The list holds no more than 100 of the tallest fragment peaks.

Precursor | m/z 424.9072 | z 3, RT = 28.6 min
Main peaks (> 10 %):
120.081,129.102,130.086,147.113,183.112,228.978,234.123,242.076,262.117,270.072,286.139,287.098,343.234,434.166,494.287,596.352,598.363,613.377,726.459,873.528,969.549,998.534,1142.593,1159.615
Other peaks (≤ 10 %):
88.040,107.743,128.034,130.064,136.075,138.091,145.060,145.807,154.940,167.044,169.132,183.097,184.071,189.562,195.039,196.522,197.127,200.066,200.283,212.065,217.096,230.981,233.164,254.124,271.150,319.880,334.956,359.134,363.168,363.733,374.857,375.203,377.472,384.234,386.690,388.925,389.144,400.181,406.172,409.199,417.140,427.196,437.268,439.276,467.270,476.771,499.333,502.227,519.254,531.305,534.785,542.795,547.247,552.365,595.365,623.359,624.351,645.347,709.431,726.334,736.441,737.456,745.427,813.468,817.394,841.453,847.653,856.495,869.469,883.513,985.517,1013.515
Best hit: LD[+57.0215]NFINRPVK
Probability: 75%
Runners-up: [+57.0215]-LDNFINRPVK 15%
The fragments leave the site open.
Protein match: Bifunctional ligase/repressor BirA (birA, P06709) | Residues: 268-277 | Species: Escherichia coli
Identified fragments (best match): 147.113: y1; 343.234: y3; 499.333: y4; 613.377: y5; 726.459: y6; 363.733: y6(2+); 873.528: y7; 437.268: y7(2+); 494.287: y8(2+); 1159.615: y9; 286.139: b2; 400.181: b3; 547.247: b4; 129.102: y1-H2O; 130.086: y1-NH3; 596.352: y5-NH3; 709.431: y6-NH3; 856.495: y7-NH3; 1142.593: y9-NH3; 519.254: a4; 169.132: int(PV-CO); 197.127: int(PV); 234.123: int(NF-CO); 262.117: int(NF); 271.150: int(NR); 287.098: int(D[+57.0215]N); 375.203: int(NFI); 384.234: int(INR); 434.166: int(D[+57.0215]NF); 467.270: int(NRPV); 531.305: int(FINR); 120.081: F immonium

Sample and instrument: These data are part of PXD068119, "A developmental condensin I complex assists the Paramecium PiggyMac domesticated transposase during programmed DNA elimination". Material from Paramecium tetraurelia was analysed. Digest: trypsin. Instrument used: timsTOF Pro 2.